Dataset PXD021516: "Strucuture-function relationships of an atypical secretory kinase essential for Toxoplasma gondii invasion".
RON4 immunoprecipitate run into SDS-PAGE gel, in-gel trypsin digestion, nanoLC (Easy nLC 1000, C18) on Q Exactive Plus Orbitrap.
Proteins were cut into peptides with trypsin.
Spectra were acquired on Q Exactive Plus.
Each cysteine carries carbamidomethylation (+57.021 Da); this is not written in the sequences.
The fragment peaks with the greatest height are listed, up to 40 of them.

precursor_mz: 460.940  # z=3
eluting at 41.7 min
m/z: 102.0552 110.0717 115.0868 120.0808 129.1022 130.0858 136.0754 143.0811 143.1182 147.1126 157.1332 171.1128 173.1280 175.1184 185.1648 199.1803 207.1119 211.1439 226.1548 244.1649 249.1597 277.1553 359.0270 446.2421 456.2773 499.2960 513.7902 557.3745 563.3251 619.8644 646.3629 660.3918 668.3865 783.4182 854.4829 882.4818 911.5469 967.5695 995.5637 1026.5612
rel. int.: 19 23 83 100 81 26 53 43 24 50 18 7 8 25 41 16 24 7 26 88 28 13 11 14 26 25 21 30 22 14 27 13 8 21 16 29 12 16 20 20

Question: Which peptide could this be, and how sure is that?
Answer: AALVDGIRPMLPK (0.99)

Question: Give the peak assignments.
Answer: 115.09 = a2, 129.10 = y1-H2O, 130.09 = y1-NH3, 143.08 = b2, 147.11 = y1, 226.15 = y2-H2O, 244.16 = y2, 456.28 = y8++, 513.79 = y9++, 563.33 = y10++, 619.86 = y11++, 911.55 = y8

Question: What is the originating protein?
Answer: Microneme protein MIC11 (TGGT1_204530, A0A125YJF7), residues 169 to 181.